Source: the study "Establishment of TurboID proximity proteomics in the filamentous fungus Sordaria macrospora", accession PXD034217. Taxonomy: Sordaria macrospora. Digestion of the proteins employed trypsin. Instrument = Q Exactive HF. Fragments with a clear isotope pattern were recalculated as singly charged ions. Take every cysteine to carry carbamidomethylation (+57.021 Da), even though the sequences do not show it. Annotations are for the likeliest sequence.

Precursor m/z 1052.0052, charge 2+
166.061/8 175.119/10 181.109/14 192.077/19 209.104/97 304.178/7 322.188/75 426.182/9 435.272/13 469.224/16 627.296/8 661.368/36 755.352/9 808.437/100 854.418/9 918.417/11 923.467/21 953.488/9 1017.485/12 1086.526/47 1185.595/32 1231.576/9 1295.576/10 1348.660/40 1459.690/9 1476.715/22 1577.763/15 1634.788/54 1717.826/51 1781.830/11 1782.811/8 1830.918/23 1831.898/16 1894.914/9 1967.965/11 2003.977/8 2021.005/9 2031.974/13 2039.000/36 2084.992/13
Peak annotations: y1 +R 175.119, y3 +LF 435.272, y5 +PE 661.368, y6 +F 808.437, y7 +D 923.467, y8 +Y 1086.526, y9 +V 1185.595, y10 +Y 1348.660, y11 +Q 1476.715, y12 +T 1577.763, y13 +G 1634.788, y15 +LM(ox) 1894.914, y16 +H 2031.974, b2 +AH 209.104, b3 +L 322.188, b4 +M(ox) 469.224, b6 +GT 627.296, b7 +Q 755.352, b8 +Y 918.417, b9 +V 1017.485, b11 +YD 1295.576, b15 1781.830, y11-NH3 1459.690, y14-CH4SO 1717.826, y15-CH4SO 1830.918, y16-CH4SO 1967.965, b3-H2O 304.178, b8-CH4SO 854.418, b9-CH4SO 953.488, b11-CH4SO 1231.576, a2 181.109
Top candidate: AHLM(ox)GTQYVYDFPELFR
Est. probability: 99%
Formula: C98H139N23O27S
Theoretical neutral mass: 2101.9931 Da
Share of listed intensity explained: 86%
Bond coverage: 15 of 16
Order taken from the database: P13-E14